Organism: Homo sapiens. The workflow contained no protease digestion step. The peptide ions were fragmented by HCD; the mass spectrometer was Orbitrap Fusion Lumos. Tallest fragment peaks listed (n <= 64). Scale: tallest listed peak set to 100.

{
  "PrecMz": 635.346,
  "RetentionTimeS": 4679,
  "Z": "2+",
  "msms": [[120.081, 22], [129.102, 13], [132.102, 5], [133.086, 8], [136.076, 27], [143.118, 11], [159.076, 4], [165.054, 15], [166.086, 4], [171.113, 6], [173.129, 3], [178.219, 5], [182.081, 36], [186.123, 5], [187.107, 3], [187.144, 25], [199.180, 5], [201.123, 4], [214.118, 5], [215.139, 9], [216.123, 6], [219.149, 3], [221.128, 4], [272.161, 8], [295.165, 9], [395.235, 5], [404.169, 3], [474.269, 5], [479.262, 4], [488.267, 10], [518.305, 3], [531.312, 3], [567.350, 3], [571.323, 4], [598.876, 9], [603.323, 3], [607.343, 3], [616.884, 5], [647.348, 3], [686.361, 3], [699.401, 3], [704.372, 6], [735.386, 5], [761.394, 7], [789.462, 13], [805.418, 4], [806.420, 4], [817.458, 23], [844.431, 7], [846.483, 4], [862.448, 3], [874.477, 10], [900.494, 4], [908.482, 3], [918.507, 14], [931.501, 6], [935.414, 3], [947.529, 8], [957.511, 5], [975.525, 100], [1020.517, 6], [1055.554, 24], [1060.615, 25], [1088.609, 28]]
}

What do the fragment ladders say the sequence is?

The precursor m/z of 635.346 at charge 2+ translates to a neutral mass of 1268.677 Da.

y-ion series, C-terminus onward, starting at 19.018 (water plus a proton):
y1 182.081: +163.063 = Y
y2 295.165: +113.084 = L/I
y(n) 908.482: +613.317 = a gap that this step does not resolve
y(n) 1055.554: +147.072 = F
From the last y ion to the intact peptide (MH+): 214.13 = a gap consistent with L/I + T

b-ion series, N-terminus onward, starting at 1.007 (a proton):
b2 215.139: +214.132 = a gap consistent with L/I + T
b4 518.305: +303.166 = a gap consistent with F + R
b5 647.348: +129.043 = E
b6 704.372: +57.024 = G
b7 817.458: +113.086 = L/I
b8 918.507: +101.049 = T
b9 975.525: +57.018 = G
b10 1088.609: +113.084 = L/I
MH+ minus water minus the last b ion: 163.07 = Y

Across the two ladders, b 518.305 to the complement of y 908.482: 156.09 = R

Sequence with mass gaps: <gap 214.132>FREGLTGLY. Mass does not tell L from I, so L stands for either.

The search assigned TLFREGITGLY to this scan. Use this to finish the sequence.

- TL: calculated 214.132, observed 214.132
Its calculated mass is 1268.676 Da, and the precursor gives 1268.677.

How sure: 99%
Interpreted peaks: 120.081 [Imm-F], 136.076 [Imm-Y], 143.118 [internal GI-CO], 159.076 [internal TG], 171.113 [internal GI], 182.081 [y1], 187.144 [a2], 215.139 [b2], 272.161 [internal GIT], 295.165 [y2], 479.262 [b9-H2O 2+], 488.267 [b9 2+], 518.305 [b4], 647.348 [b5], 686.361 [b6-H2O], 704.372 [b6], 789.462 [a7], 817.458 [b7], 900.494 [b8-H2O], 908.482 [y8], 918.507 [b8], 947.529 [a9], 957.511 [b9-H2O], 975.525 [b9], 1055.554 [y9], 1060.615 [a10], 1088.609 [b10]